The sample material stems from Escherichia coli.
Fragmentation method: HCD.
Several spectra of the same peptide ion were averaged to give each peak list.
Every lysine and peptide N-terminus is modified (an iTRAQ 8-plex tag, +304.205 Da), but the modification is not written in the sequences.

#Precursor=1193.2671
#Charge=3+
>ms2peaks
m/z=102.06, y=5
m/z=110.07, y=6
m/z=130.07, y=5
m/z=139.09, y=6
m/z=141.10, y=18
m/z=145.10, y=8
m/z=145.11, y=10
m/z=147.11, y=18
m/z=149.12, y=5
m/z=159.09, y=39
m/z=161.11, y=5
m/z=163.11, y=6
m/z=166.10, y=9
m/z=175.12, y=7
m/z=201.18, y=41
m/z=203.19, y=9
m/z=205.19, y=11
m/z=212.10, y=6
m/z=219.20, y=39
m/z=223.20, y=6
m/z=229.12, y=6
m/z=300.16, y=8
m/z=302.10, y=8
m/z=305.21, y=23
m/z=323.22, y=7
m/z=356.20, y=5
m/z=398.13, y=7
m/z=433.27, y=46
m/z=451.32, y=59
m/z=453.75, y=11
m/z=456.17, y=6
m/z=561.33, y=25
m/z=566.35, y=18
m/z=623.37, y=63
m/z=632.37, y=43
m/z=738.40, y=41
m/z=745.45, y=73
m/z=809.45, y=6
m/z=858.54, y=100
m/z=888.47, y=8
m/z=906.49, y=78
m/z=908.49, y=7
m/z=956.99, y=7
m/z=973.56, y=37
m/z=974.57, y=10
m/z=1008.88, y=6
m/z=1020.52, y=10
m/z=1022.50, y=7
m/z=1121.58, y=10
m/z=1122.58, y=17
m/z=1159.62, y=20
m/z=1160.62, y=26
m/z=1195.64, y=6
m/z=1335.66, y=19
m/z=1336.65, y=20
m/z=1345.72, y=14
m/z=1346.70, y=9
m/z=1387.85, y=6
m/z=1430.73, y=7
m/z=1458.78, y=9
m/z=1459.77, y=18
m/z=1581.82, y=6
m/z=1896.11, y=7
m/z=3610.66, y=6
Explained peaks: 102.06 [imm E], 159.09 [imm W], 212.10 [NP internal], 229.12 [IN[Deamidated] internal], 300.16 [LDA internal], 302.10 [N[Deamidated]GE internal], 305.21 [tag ion], 433.27 [b1], 451.32 [y1], 453.75 [y6(2+)], 456.17 [PAN[Deamidated]GD internal], 561.33 [b2], 566.35 [y2], 623.37 [y3], 632.37 [b3], 738.40 [y4], 745.45 [b4], 809.45 [y5], 858.54 [b5], 888.47 [y6-H2O], 906.49 [y6], 973.56 [b6], 974.57 [b6 13C], 1020.52 [y7], 1121.58 [y8], 1159.62 [b8], 1160.62 [b8 13C], 1335.66 [y10], 1336.65 [y10 13C], 1345.72 [b9], 1346.70 [b9 13C], 1430.73 [y11-H2O], 1458.78 [b10]
Top hit: QQALIN[Deamidated]GEWLDANNGEAIDVTNPAN[Deamidated]GDK
Certainty: 99%
PTMs: deamidation on N6 and deamidation on N25
Cleavages seen: 18 of 27
Protein's organism: Escherichia coli
Stretches of unproven order: G7-E8, D11-I18, D19-V20